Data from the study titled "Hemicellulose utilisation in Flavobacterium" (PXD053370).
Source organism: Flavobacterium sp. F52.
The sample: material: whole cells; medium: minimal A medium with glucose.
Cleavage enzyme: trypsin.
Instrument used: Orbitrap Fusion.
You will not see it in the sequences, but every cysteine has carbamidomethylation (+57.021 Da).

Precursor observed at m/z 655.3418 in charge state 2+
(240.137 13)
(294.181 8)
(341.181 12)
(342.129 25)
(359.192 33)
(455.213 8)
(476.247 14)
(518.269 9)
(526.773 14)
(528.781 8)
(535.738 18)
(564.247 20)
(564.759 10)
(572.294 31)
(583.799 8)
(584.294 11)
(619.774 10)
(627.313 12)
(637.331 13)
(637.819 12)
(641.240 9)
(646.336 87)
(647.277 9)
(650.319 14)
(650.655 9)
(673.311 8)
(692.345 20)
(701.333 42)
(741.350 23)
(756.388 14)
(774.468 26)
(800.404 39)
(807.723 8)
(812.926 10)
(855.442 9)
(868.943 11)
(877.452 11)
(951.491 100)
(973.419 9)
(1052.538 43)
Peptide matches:
- EKTPLNFGEFK, 99%
Molecular formula: C61H92N14O18 | Monoisotopic mass: 1308.6714 Da | Precursor mass error: -1.8 ppm | Precursor neutral mass: 1308.669 Da
Annotation: 240.137 = b2-H2O+ | 294.181 = y2+ | 341.181 = b3-H2O+ | 359.192 = b3+ | 476.247 = y8++ | 526.773 = y9++ | 627.313 = y5+ | 646.336 = parent-H2O++ | 741.350 = y6+ | 951.491 = y8+ | 1052.538 = y9+